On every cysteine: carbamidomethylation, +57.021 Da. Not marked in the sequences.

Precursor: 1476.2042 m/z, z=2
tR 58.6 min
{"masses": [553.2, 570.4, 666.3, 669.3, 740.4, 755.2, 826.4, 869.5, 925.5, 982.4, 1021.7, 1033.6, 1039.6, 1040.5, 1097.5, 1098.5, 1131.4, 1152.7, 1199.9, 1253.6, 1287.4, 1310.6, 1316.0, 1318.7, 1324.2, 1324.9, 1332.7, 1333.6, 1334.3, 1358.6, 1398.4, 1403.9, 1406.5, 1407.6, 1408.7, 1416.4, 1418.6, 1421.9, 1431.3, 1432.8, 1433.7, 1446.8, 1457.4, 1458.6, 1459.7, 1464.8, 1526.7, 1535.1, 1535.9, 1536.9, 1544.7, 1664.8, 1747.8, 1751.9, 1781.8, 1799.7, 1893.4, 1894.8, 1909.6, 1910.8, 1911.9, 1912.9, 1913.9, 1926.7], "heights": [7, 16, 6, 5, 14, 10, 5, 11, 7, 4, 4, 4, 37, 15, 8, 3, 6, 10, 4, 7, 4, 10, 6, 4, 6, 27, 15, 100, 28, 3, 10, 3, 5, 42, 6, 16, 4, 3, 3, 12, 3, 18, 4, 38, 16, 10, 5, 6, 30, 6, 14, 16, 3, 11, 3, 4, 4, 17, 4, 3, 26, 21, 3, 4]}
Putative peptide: VGEPGILCVDCSEAGPGTLGLEAVSDSGAK[Label:13C(6)] (confidence 99%)
Monoisotopic mass: 2950.3995 Da
Precursor mass error: -1.9 ppm
Matched intensity: 66%
Bond coverage: 20 of 29
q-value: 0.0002
Taxon: Mus musculus
Measured neutral mass: 2950.394 Da
Fragment matches: y6 = 570.4, y7 = 669.3, y8 = 740.4, y9 = 869.5, y10 = 982.4, y11 = 1039.6, y12 = 1152.7, y13 = 1253.6, y14 = 1310.6, y15 = 1407.6, y16 = 1464.8, y17 = 1535.9, y18 = 1664.8, y19 = 1751.9, y20 = 1911.9, y27++ = 1333.6, y28++ = 1398.4, b7 = 666.3, b8 = 826.4, b9 = 925.5, b15 = 1544.7, b18 = 1799.7, b19 = 1912.9, y16-H2O = 1446.8, y27-H2O++ = 1324.9, b15-H2O = 1526.7, b18-H2O = 1781.8, b19-H2O or y20-NH3 = 1894.8, y15 13C = 1408.7, y17 13C = 1536.9, b19 13C = 1913.9

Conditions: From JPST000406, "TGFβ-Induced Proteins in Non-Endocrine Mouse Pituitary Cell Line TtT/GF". The sample under study is from Mus musculus. Conditions of this sample: strain: TtT/GF; material: cultured cells; silac mix: vehicle (light) and TGFβ (heavy); fraction: fraction 1. The protease here was trypsin. MS/MS acquired on LTQ Orbitrap. Expect fragment mass errors of up to 0.5 m/z.